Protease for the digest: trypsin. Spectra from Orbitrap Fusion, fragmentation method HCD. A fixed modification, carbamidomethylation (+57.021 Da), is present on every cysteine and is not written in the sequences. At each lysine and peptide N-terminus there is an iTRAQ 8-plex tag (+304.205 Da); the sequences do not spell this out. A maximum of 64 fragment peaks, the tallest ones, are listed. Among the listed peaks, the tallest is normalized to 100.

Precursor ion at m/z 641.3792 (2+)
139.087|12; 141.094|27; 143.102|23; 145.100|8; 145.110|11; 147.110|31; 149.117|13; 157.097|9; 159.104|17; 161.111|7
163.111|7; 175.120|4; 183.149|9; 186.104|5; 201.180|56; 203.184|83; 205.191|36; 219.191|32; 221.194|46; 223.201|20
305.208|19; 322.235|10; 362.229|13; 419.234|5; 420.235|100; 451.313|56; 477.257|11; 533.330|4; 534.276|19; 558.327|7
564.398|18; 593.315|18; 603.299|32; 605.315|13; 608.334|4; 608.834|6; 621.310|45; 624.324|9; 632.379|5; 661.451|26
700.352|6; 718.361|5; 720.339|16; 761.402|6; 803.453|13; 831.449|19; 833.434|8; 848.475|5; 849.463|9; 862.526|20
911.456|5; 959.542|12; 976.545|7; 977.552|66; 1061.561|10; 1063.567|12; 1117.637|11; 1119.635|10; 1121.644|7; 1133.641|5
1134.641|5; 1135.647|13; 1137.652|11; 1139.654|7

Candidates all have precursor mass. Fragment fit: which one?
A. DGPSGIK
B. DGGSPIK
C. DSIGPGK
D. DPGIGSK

The peptide is DGGSPIK (B). Matching b and y ions: 7 for A, 10 for B, 4 for C and 4 for D.

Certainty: 99%
Explained peaks:
* 305.208 = whole tag
* 420.235 = b1
* 451.313 = y1
* 477.257 = b2
* 534.276 = b3
* 564.398 = y2
* 593.315 = a4
* 603.299 = b4-H2O
* 621.310 = b4
* 632.379 = parent-H2O++
* 661.451 = y3
* 700.352 = b5-H2O
* 718.361 = b5
* 803.453 = a6
* 831.449 = b6
* 862.526 = y6